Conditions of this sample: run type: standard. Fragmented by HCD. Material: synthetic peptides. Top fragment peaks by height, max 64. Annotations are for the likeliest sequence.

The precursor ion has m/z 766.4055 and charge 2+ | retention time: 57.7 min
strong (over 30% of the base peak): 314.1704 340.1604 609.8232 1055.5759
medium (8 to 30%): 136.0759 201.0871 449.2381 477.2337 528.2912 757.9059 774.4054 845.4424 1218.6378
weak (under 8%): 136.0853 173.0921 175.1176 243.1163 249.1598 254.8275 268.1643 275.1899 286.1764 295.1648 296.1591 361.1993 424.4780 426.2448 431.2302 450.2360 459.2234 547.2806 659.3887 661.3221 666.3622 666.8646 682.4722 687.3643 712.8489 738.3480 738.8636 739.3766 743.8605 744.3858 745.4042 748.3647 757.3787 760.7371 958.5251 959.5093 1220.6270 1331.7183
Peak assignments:
136.08 imm. Y
173.09 a2
175.12 y1
201.09 b2
286.18 a3
296.16 b3-H2O
314.17 b3
361.20 y2
449.24 a4
459.22 b4-H2O
477.23 b4
528.29 y8^2+
547.28 y3
609.82 y9^2+
661.32 y4
666.36 y10^2+
666.86 y10^2+ 13C
687.36 b6
757.38 y5-NH3
757.91 prec-NH3^2+
774.41 y5
845.44 y6
958.53 y7
1055.58 y8
1218.64 y9
1331.72 y10
Ranked matches:
* EAIYPLALNWWR (very strong)
PTMs: none
Molecular formula: C75H106N18O17
Mass error: -1.2 ppm
Intensity explained: 78%
Neutral mass: 1530.796 Da